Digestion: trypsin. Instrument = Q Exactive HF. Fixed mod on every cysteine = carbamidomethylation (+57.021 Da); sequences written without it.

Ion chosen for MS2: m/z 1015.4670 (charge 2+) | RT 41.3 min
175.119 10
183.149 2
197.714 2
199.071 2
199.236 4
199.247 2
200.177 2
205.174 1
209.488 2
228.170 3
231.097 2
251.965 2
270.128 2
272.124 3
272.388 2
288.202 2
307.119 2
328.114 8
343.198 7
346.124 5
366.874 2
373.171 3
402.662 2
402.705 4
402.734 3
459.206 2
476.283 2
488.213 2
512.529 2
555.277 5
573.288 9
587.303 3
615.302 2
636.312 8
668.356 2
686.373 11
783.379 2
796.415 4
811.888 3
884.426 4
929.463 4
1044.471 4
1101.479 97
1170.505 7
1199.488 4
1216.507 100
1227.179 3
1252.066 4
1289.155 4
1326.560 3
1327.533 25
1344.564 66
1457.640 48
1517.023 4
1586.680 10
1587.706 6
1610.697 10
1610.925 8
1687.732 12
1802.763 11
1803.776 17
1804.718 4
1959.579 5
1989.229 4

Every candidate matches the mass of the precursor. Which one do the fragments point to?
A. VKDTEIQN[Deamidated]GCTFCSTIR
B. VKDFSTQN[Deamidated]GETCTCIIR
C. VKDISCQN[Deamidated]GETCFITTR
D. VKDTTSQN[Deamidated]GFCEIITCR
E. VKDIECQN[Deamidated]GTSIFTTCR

A, namely VKDTEIQN[Deamidated]GCTFCSTIR. b and y ions matched: 18 for A, 6 for B, 5 for C, 6 for D and 6 for E.

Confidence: 99%
Peaks accounted for:
1216.507	y10
1101.479	y9
1344.564	y11
1457.640	y12
1327.533	y11-NH3
1803.776	y15 isotope
1687.732	y14
686.373	b6
1802.763	y15
1586.680	y13
175.119	y1
573.288	b5
636.312	y5
328.114	internal DTE-H2O
343.198	b3
555.277	b5-H2O
346.124	internal DTE
884.426	y7
929.463	b8
1199.488	y10-NH3
796.415	b7-H2O
1326.560	y11-H2O
228.170	b2
200.177	a2
668.356	b6-H2O
783.379	y6
476.283	y4
459.206	internal DTEI
288.202	y2
231.097	internal TE